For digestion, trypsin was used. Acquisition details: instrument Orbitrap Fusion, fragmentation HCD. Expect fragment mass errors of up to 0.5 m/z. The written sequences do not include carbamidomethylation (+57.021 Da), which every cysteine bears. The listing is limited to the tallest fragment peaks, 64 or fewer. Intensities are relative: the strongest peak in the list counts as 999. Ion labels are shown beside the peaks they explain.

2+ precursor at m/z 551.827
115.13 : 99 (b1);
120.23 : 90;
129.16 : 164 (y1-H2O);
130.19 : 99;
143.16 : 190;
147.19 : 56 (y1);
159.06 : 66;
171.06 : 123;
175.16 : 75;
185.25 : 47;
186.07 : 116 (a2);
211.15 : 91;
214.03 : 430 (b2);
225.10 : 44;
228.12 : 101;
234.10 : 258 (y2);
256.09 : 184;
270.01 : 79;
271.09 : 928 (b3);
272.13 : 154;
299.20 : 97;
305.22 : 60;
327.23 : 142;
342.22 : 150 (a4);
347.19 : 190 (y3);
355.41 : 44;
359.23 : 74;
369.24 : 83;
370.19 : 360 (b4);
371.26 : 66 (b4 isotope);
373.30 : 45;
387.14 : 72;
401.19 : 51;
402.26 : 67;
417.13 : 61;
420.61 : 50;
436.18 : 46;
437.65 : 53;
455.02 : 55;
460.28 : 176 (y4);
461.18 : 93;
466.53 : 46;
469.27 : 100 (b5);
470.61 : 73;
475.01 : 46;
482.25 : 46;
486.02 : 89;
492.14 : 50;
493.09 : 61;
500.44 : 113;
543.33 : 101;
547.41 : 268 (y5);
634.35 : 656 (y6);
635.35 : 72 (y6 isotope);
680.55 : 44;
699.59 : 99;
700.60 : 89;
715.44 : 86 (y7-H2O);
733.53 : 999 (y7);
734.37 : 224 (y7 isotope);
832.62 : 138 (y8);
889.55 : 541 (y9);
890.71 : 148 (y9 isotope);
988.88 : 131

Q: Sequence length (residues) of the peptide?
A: 11 residues in total.

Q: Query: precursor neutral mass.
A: 1101.639 Da, i.e. (m/z − 1.00728) × 2.

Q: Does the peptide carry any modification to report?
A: The answer is yes: carbamylation on the N-terminus.

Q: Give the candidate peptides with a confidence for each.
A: [+43.0058]-AVGVVSSLISK (good, 90%)

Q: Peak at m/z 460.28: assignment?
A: m/z 460.28, ion y4, the last 4 residues (LISK), charge 1+.